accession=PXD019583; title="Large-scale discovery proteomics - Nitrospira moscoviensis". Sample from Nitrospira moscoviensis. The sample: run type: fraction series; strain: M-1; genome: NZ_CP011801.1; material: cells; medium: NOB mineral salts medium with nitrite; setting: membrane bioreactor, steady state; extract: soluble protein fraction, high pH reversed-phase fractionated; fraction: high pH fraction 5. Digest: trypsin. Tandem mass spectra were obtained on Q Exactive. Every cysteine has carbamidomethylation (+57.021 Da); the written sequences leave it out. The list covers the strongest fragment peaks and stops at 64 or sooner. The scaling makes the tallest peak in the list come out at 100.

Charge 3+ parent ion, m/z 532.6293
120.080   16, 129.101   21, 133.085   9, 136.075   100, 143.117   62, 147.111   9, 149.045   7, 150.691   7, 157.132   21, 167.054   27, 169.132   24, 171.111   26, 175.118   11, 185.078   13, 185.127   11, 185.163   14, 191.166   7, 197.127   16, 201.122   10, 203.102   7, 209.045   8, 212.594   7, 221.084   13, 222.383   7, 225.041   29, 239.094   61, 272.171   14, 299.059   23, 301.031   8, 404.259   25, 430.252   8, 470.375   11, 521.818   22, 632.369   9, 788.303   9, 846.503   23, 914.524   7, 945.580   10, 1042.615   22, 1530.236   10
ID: AVYGYPVTILDTRK (almost certain)
Modifications: none
Molecular formula: C74H118N18O21
Monoisotopic mass: 1594.8719 Da
Explained intensity: 51%
Bonds covered: 7 of 13
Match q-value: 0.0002
Source protein: Probable nicotinate-nucleotide pyrophosphorylase [carboxylating] (nadC, A0A0K2GD52)
Location: 122-135
Precursor neutral mass: 1594.866 Da
Residues the ladder does not order: A1-V2, Y3-Y5, T8-I9, L10-D11, T12-R13
Interpreted peaks: 147.111 = y1 +K, 404.259 = y3 +TR, 632.369 = y5 +LD, 846.503 = y7 +TI, 945.580 = y8 +V, 1042.615 = y9 +P, 521.818 = y9^2, 171.111 = b2 +AV, 129.101 = y1-H2O, 143.117 = a2, 169.132 = int(PV-CO), 197.127 = int(PV), 201.122 = int(VT), 136.075 = imm. Y